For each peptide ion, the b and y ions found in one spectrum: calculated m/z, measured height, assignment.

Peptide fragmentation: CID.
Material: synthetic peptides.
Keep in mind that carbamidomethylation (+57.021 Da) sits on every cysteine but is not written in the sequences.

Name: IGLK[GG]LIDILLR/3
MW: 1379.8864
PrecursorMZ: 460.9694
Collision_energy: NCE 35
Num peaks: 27
171.113 20 b2
175.119 30 y1
201.147 110 y3++
257.689 90 y4++
284.197 20 b3
288.203 390 y2
315.203 170 y5++
320.213 40 b5++
371.745 170 y6++
376.755 759 b6++
401.287 639 y3
428.287 70 y7++
434.269 360 b7++
490.811 190 b8++
514.371 270 y4
526.335 60 b4
547.353 250 b9++
549.356 30 y8++
603.895 30 b10++
605.898 70 y9++
629.398 999 y5
634.408 60 y10++
639.419 330 b5
742.482 30 y6
752.503 210 b6
867.530 130 b7
980.614 40 b8

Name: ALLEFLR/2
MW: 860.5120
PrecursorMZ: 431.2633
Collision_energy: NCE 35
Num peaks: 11
175.119 50 y1
185.128 360 b2
288.203 40 y2
298.213 170 b3
339.203 370 y5++
395.745 50 y6++
435.271 130 y3
564.314 430 y4
574.324 30 b5
677.398 999 y5
687.408 40 b6

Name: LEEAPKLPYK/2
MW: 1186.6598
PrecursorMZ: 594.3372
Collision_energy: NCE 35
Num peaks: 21
243.134 360 b2
310.176 40 y2
372.177 160 b3
373.234 80 y6++
407.229 340 y3
408.753 40 y7++
443.214 170 b4
473.274 509 y8++
520.313 120 y4
521.284 50 b9++
537.795 220 y9++
540.266 20 b5
648.408 30 y5
668.361 40 b6
745.461 999 y6
781.445 280 b7
816.498 380 y7
878.498 40 b8
945.540 549 y8
1041.562 190 b9
1074.583 20 y9

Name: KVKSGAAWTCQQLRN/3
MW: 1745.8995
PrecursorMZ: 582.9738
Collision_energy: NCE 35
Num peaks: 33
228.171 40 b2
289.162 320 y2
321.700 27 b7++
329.685 27 y5++
356.266 40 b3
402.246 306 y3
409.701 186 y6++
414.740 147 b8++
443.298 120 b4
460.224 280 y7++
465.264 173 b9++
500.319 67 b5
530.305 400 y4
545.279 280 b10++
553.264 253 y8++
571.356 519 b6
588.783 13 y9++
609.308 107 b11++
624.301 27 y10++
642.393 240 b7
652.812 13 y11++
658.363 440 y5
673.338 346 b12++
729.880 732 b13++
760.375 67 y13++
807.930 999 b14++
809.910 306 y14++
818.394 453 y6
828.473 266 b8
919.441 293 y7
929.520 93 b9
1089.551 27 b10
1105.521 27 y8

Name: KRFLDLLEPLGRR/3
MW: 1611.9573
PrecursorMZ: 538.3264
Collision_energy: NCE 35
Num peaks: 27
175.119 90 y1
251.166 20 y4++
285.203 30 b2
299.693 430 y5++
331.220 20 y2
364.214 80 y6++
387.237 40 b6++
388.242 70 y3
420.756 70 y7++
432.272 30 b3
443.779 60 b7++
477.298 999 y8++
501.326 100 y4
508.300 110 b8++
545.356 30 b4
556.827 50 b9++
591.354 40 y10++
598.378 270 y5
613.369 40 b10++
660.383 549 b5
664.888 130 y11++
719.930 110 b12++
727.421 50 y6
742.938 120 y12++
773.467 70 b6
886.551 60 b7
1015.594 200 b8

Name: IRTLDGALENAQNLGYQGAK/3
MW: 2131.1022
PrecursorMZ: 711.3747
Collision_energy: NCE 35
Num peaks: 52
218.150 30 y2
242.666 10 b4++
270.192 50 b2
275.171 230 y3
300.179 40 b5++
312.161 20 y6++
364.208 30 b7++
368.703 20 y7++
371.240 40 b3
403.230 160 y4
420.751 20 b8++
425.725 60 y8++
484.324 50 b4
485.272 90 b9++
489.754 80 y9++
525.272 100 y10++
542.293 130 b10++
566.293 170 y5
577.812 370 b11++
582.294 170 y11++
599.351 270 b5
623.315 999 y6
641.841 200 b12++
646.815 330 y12++
656.373 100 b6
698.863 599 b13++
703.357 480 y13++
727.410 160 b7
736.399 330 y7
738.876 40 y14++
755.405 589 b14++
767.386 90 y15++
783.915 70 b15++
824.900 40 y16++
840.494 190 b8
850.442 529 y8
865.447 230 b16++
881.442 90 y17++
929.476 380 b17++
931.966 30 y18++
957.987 40 b18++
969.536 140 b9
978.500 300 y9
993.506 400 b19++
1010.016 90 y19++
1049.537 120 y10
1083.579 90 b10
1154.616 60 b11
1163.580 40 y11
1282.675 40 b12
1292.623 20 y12
1405.707 10 y13

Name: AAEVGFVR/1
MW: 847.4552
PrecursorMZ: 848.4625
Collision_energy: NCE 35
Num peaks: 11
272.124 20 b3
274.187 10 y2
371.193 20 b4
421.256 20 y3
428.214 20 b5
478.277 40 y4
575.282 100 b6
577.346 999 y5
674.351 30 b7
706.388 40 y6
777.425 20 y7

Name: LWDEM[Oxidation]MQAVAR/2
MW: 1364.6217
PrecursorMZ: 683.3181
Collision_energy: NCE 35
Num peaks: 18
246.156 200 y2
272.664 20 y5++
300.171 240 b2
345.224 130 y3
415.198 120 b3
416.262 290 y4
533.736 40 y9++
544.320 220 y5
626.776 250 y10++
675.361 500 y6
691.276 20 b5
822.316 270 b6
950.375 130 b7
951.439 310 y8
1021.412 100 b8
1066.466 999 y9
1120.480 240 b9
1191.517 100 b10

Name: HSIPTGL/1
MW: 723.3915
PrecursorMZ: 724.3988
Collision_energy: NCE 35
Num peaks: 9
225.098 360 b2
290.171 769 y3
338.182 869 b3
387.224 999 y4
435.235 20 b4
500.308 599 y5
536.283 70 b5
587.340 20 y6
593.304 120 b6

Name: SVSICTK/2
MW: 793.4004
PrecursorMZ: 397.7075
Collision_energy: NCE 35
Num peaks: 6
187.108 300 b2
274.140 20 b3
304.657 10 y5++
408.191 30 y3
521.275 40 y4
608.307 999 y5

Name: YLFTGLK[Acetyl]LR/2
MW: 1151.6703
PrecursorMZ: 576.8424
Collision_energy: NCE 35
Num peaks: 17
175.119 40 y1
277.155 470 b2
288.203 150 y2
424.223 190 b3
438.769 240 y7++
458.309 260 y3
489.787 20 b8++
495.311 40 y8++
525.271 180 b4
571.393 190 y4
628.414 480 y5
695.376 130 b6
729.462 509 y6
865.482 80 b7
876.530 999 y7
978.566 80 b8
989.614 20 y8

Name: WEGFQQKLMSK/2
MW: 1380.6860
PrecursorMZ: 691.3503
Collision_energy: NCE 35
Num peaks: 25
234.145 110 y2
303.686 20 y5++
316.129 100 b2
365.185 150 y3
373.151 60 b3
431.744 40 y7++
478.269 140 y4
505.279 30 y8++
509.261 10 b8++
520.219 30 b4
533.789 999 y9++
574.781 10 b9++
598.311 200 y10++
606.364 160 y5
648.278 60 b5
734.423 160 y6
776.336 30 b6
862.482 360 y7
904.431 50 b7
1009.550 70 y8
1017.515 130 b8
1066.571 589 y9
1148.556 230 b9
1195.614 50 y10
1235.588 100 b10

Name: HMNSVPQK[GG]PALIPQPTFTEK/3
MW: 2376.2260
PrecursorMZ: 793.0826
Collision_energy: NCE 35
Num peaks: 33
269.107 50 b2
383.150 40 b3
470.182 30 b4
474.245 100 y8++
518.753 30 b8++
524.271 50 y4
530.787 40 y9++
569.250 490 b5
587.329 80 y10++
602.798 20 b10++
659.340 50 b11++
666.303 30 b6
671.374 150 y12++
715.882 240 b12++
722.372 110 y6
764.409 50 b13++
828.438 30 b14++
850.430 20 y7
856.473 10 y14++
904.999 360 y15++
947.483 999 y8
954.533 50 y16++
998.049 30 y17++
1001.022 30 b17++
1036.499 130 b8
1055.071 100 y18++
1060.567 130 y9
1116.068 10 b19++
1120.591 30 y19++
1173.651 70 y10
1244.688 90 y11
1341.741 200 y12
1430.757 40 b12

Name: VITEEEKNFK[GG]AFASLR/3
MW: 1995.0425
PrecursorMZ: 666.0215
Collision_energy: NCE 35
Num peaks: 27
213.160 30 b2
288.203 20 y2
314.207 20 b3
375.235 40 y3
443.250 20 b4
446.272 70 y4
453.761 50 y7++
527.296 40 y8++
572.293 80 b5
584.317 40 y9++
593.341 170 y5
648.365 120 y10++
701.335 10 b6
702.362 50 b11++
712.886 60 y11++
775.896 110 b12++
777.407 140 y12++
811.415 40 b13++
829.430 40 b7
841.928 120 y13++
854.931 20 b14++
892.452 999 y14++
906.516 30 y7
943.473 60 b8
948.994 30 y15++
1090.542 50 b9
1167.627 10 y9